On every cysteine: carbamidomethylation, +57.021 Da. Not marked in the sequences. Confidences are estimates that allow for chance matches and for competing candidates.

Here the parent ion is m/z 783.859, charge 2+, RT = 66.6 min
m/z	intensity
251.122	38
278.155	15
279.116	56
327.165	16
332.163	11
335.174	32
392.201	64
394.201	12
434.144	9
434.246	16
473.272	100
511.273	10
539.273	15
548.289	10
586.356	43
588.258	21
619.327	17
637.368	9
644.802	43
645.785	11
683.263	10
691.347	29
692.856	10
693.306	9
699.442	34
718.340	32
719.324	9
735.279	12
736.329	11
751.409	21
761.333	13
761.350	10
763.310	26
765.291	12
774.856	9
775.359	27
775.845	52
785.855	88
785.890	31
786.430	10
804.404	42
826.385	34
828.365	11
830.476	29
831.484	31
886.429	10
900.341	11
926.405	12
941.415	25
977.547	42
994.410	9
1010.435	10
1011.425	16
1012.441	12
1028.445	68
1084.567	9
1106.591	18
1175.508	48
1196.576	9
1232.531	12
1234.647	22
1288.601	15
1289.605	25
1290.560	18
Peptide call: MFLFSDGQANVGMK with a sodium ion in place of a proton (+21.982 Da) (unlocalised)
Conf.: probable
Runners-up: none in contention
Neutral mass: 1565.703 Da
Assignments:
278.155  y2
335.174  y3
434.246  y4
548.289  y5
619.327  y6
804.404  y8
941.415  y9
1028.445  y10
1175.508  y11
588.258  y11++
1288.601  y12
644.802  y12++
718.340  y13++
279.116  b2
392.201  b3
539.273  b4
763.310  b6
1232.531  b11
1010.435  y10-H2O
1011.425  y10-NH3
251.122  a2
511.273  a4
774.856  p-H2O++

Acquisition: Species: Adineta vaga. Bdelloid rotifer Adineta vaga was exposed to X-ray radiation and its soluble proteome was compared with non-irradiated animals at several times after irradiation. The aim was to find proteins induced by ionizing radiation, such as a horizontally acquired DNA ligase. Digested with trypsin. Instrument: timsTOF Pro.